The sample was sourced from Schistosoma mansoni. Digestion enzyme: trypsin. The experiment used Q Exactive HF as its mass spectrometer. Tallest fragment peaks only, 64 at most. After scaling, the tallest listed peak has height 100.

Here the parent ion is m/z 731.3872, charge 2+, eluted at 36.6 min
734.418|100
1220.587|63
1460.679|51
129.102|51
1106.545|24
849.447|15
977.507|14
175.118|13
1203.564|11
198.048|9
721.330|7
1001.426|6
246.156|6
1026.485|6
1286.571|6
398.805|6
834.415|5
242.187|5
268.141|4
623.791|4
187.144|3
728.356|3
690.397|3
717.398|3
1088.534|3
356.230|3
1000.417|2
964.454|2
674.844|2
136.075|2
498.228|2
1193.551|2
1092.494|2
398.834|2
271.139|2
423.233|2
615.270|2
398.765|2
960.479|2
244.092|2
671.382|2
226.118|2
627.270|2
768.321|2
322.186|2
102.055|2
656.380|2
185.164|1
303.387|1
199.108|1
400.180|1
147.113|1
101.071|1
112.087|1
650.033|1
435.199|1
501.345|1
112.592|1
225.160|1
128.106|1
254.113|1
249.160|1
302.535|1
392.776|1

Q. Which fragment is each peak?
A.
  175.12 y1
  322.19 y2
  423.23 y3
  734.42 y6
  849.45 y7
  977.51 y8
  1106.55 y9
  1220.59 y10
  674.84 y11++
  242.19 b2
  356.23 b3
  728.36 b6
  717.40 y6-NH3
  960.48 y8-NH3
  1088.53 y9-H2O
  1203.56 y10-NH3
  225.16 b2-NH3
  199.11 internal PT
  244.09 internal NE
  101.07 imm(Q)
  102.06 imm(E)
  112.09 imm(R-NH3)

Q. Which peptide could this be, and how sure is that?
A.
  IKNEQDPTLTFR (confidence 0.99)

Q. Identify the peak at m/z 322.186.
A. m/z 322.186, ion y2, the last 2 residues (FR), charge 1+.

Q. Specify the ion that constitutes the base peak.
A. m/z 734.418: y6, the last 6 residues (PTLTFR), charge 1+.